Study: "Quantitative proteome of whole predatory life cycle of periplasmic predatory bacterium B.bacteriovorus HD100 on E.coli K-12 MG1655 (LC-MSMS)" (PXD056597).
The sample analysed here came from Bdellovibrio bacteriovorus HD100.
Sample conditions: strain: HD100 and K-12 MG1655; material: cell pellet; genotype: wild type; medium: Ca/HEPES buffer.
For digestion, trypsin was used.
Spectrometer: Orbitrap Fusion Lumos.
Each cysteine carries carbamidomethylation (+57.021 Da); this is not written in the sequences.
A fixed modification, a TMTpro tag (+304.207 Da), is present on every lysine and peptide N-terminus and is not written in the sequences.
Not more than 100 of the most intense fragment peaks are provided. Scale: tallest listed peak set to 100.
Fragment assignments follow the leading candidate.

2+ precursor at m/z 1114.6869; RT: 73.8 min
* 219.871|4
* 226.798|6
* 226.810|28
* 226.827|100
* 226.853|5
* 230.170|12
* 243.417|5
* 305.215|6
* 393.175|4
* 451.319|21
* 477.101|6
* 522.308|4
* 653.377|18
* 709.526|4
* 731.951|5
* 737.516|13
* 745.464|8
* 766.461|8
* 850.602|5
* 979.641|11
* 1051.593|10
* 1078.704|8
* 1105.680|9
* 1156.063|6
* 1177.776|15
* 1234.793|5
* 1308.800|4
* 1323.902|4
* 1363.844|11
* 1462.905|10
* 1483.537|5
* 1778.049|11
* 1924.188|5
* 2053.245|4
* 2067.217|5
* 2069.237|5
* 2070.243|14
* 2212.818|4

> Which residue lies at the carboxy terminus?
Lysine [K].

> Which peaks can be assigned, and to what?
y1 +K = 451.319, y3 +SD = 653.377, y4 +I = 766.461, y7 +GEV = 1051.593, b1 +K = 737.516, b2 +I = 850.602, b3 +E = 979.641, b4 +V = 1078.704, b5 +V = 1177.776, b6 +G = 1234.793, b7 +E = 1363.844, b8 +V = 1462.905, b8^2+ = 731.951, b11 +ISD = 1778.049, a1 = 709.526, prec-18^2+ = 1105.680, cleaved tag = 305.215

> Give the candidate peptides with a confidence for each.
KIEVVGEVISDK
P(correct): 99%

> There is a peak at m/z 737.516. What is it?
The m/z 737.516 peak is b1, meaning the first residue (K), charge 1+.

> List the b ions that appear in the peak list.
b1, b2, b3, b4, b5, b6, b7, b8 and b11.

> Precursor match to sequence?
Theoretical m/z 1114.6877; mass error -0.8 ppm.

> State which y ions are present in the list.
y1, y3, y4 and y7.